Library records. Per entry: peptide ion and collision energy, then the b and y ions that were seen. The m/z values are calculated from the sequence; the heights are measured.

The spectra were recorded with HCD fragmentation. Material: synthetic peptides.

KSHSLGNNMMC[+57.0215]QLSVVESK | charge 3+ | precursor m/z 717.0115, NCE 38
147.113|311 = y1
216.134|235 = b2
234.145|999 = y2
353.193|140 = b3
362.690|54 = b7 2+
363.187|526 = y3
419.712|619 = b8 2+
440.225|99 = b4
462.256|687 = y4
485.232|185 = b9 2+
550.752|42 = b10 2+
553.309|106 = b5
561.324|210 = y5
610.331|46 = b6
648.356|738 = y6
724.374|223 = b7
761.440|360 = y7
838.417|662 = b8
889.499|138 = y8
969.457|259 = b9
1049.530|243 = y9
1100.498|49 = b10
1180.570|56 = y10

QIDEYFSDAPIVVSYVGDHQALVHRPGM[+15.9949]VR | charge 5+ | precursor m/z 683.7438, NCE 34
175.119|210 = y1
242.150|140 = b2
274.187|18 = y2
357.177|92 = b3
434.732|40 = y7 2+
472.926|121 = y12 3+
484.266|70 = y8 2+
486.219|298 = b4
530.276|182 = y14 3+
540.808|47 = y9 2+
563.298|386 = y15 3+
575.297|102 = y5
576.327|152 = y10 2+
617.653|393 = y16 3+
640.356|205 = y11 2+
646.664|791 = y17 3+
649.283|633 = b5
679.686|678 = y18 3+
708.886|786 = y12 2+
712.709|597 = y19 3+
750.404|140 = y20 3+
766.399|120 = y13 2+
782.755|175 = y21 3+
794.910|999 = y14 2+
796.351|188 = b6
844.444|533 = y15 2+
925.976|290 = y16 2+
969.492|831 = y17 2+
998.410|191 = b8
1019.026|377 = y18 2+
1068.560|205 = y19 2+
1173.629|38 = y21 2+

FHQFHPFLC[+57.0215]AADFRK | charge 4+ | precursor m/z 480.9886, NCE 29
147.113|48 = y1
225.645|438 = y3 2+
283.158|121 = y4 2+
285.135|577 = b2
303.214|55 = y2
318.677|138 = y5 2+
349.164|109 = b5 2+
354.195|34 = y6 2+
397.690|111 = b6 2+
408.878|683 = y10 3+
413.193|319 = b3
434.211|137 = y7 2+
450.282|679 = y3
454.564|14 = y11 3+
471.224|385 = b7 2+
490.753|181 = y8 2+
503.587|10 = y12 3+
527.767|568 = b8 2+
546.273|40 = y13 3+
560.262|130 = b4
564.287|215 = y9 2+
565.309|999 = y4
591.960|141 = y14 3+
592.281|216 = b14 3+
607.782|398 = b9 2+
612.813|494 = y10 2+
636.346|473 = y5
643.300|182 = b10 2+
681.343|18 = y11 2+
697.320|273 = b5
707.383|281 = y6
736.332|13 = b12 2+
754.877|11 = y12 2+
867.414|211 = y7
941.442|30 = b7
980.498|94 = y8
1054.526|14 = b8
1127.567|27 = y9

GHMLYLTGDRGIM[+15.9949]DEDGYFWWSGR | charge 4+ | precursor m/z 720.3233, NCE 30
175.119|53 = y1
195.088|323 = b2
232.140|49 = y2
319.172|376 = y3
326.128|273 = b3
346.169|155 = y5 2+
419.703|50 = y6 2+
439.212|166 = b4
505.252|999 = y4
601.293|35 = b11 2+
602.276|216 = b5
657.835|46 = b12 2+
691.331|931 = y5
715.360|180 = b6
731.352|155 = b13 2+
788.866|135 = b14 2+
838.399|679 = y6
910.901|94 = b16 2+
939.411|730 = b17 2+
1020.943|318 = b18 2+
1058.484|55 = y8
1094.477|114 = b19 2+

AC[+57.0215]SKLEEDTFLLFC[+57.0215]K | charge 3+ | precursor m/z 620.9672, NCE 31
147.113|121 = y1
232.075|213 = b2
284.152|10 = y4 2+
307.143|682 = y2
319.107|29 = b3
340.694|29 = y5 2+
409.689|7 = b7 2+
414.228|23 = y6 2+
447.202|31 = b4
454.212|803 = y3
467.203|70 = b8 2+
517.727|132 = b9 2+
560.286|85 = b5
567.296|999 = y4
680.380|805 = y5
689.329|129 = b6
771.897|33 = y12 2+
815.413|84 = y13 2+
818.371|94 = b7
827.448|311 = y6
895.429|35 = y14 2+
928.496|92 = y7
933.398|199 = b8
1034.446|248 = b9
1043.523|62 = y8
1172.566|34 = y9
1181.514|152 = b10
1294.598|13 = b11
1301.608|28 = y10
1414.692|37 = y11

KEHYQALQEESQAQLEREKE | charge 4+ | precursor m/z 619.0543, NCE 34
148.060|179 = y1
258.145|98 = b2
276.155|187 = y2
279.637|111 = b4 2+
343.666|425 = b5 2+
379.185|999 = b6 2+
395.204|262 = b3
402.217|73 = y6 2+
405.198|60 = y3
435.727|464 = b7 2+
466.246|109 = y7 2+
491.232|72 = b12 3+
499.756|177 = b8 2+
501.764|219 = y8 2+
558.267|208 = b4
561.299|371 = y4
564.278|186 = b9 2+
565.794|85 = y9 2+
609.310|440 = y10 2+
628.799|151 = b10 2+
672.315|148 = b11 2+
673.831|320 = y11 2+
686.326|225 = b5
690.340|471 = b17 3+
690.342|471 = y5
736.344|29 = b12 2+
738.352|400 = y12 2+
739.357|178 = y18 3+
757.363|778 = b6
802.382|250 = y13 2+
803.426|782 = y6
858.924|85 = y14 2+
870.447|396 = b7
894.442|62 = y15 2+
931.484|470 = y7
998.505|85 = b8
1002.521|588 = y8
1130.580|91 = y9
1217.612|153 = y10
1346.655|76 = y11

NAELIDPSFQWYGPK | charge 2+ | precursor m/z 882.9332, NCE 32
147.113|11 = y1
186.087|778 = b2
244.166|44 = y2
301.187|138 = y3
315.130|999 = b3
428.214|436 = b4
464.250|212 = y4
541.298|44 = b5
555.274|62 = y9 2+
612.788|10 = y10 2+
650.330|185 = y5
656.325|16 = b6
778.388|79 = y6
925.457|56 = y7
987.478|7 = b9
1012.489|62 = y8
1109.542|937 = y9
1224.568|455 = y10
1337.652|209 = y11
1450.737|87 = y12
1579.779|16 = y13

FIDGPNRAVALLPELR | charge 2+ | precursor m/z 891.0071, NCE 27
175.119|73 = y1
261.160|9 = b2
288.203|146 = y2
514.298|30 = y4
627.382|13 = y5
703.417|999 = y13 2+
760.931|10 = y14 2+
811.504|19 = y7
981.609|11 = y9
1154.632|19 = b11
1267.716|47 = b12
1493.811|95 = b14

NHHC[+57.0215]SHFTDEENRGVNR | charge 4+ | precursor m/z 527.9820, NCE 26
175.119|13 = y1
252.109|311 = b2
318.619|10 = b5 2+
358.202|279 = y6 2+
387.148|144 = b6 2+
389.168|15 = b3
422.723|60 = y7 2+
445.252|19 = y4
460.683|65 = b7 2+
487.244|134 = y8 2+
491.899|65 = y12 3+
511.206|12 = b8 2+
520.910|15 = y13 3+
544.758|80 = y9 2+
568.720|70 = b9 2+
574.253|135 = y14 3+
595.281|333 = y10 2+
619.940|999 = y15 3+
633.241|18 = b10 2+
645.603|15 = b16 3+
665.626|32 = y16 3+
668.816|377 = y11 2+
697.763|103 = b11 2+
737.345|19 = y12 2+
773.290|17 = b6
780.861|51 = y13 2+
860.876|32 = y14 2+